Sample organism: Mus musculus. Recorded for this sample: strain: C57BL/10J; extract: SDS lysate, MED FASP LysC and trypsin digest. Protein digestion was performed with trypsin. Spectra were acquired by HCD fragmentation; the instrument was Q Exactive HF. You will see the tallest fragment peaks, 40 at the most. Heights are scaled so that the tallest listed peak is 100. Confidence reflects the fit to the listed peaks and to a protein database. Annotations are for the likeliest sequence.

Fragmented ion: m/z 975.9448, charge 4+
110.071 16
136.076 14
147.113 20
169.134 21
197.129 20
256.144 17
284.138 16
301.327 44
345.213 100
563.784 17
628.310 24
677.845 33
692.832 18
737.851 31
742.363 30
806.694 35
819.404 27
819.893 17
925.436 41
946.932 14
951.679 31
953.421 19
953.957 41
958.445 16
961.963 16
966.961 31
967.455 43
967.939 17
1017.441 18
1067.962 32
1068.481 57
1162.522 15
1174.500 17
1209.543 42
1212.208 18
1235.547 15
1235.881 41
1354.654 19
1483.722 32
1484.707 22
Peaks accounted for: 147.113: y1 +K; 345.213: y3 +PT; 737.851: y13^2; 1017.441: y18^2; 1067.962: y19^2 +T; 806.694: y21^3 +PW; 1235.547: y32^3; 197.129: b2 +VP; 563.784: b10^2; 677.845: b12^2 +LD; 1483.722: b13 +E; 742.363: b13^2; 169.134: a2; 256.144: int(PW-CO); 284.138: int(PW); 110.071: H immonium; 136.076: Y immonium; 1235.881: y32^3 iso1
First choice: VPALQDRMQSLDEPWTEEEGDGPDHPYYNSVPTK
Match probability: 90%
Modified residues: none
Mass error: -2.1 ppm
Matched intensity: 46%
From protein: SHC-transforming protein 3 (Shc3, Q61120)
Position in protein: 195-228
Neutral mass: 3899.750 Da
Stretches of unproven order: V1-P2, A3-S10, L11-D12, P14-W15, E17-D21, G22-V31, P32-T33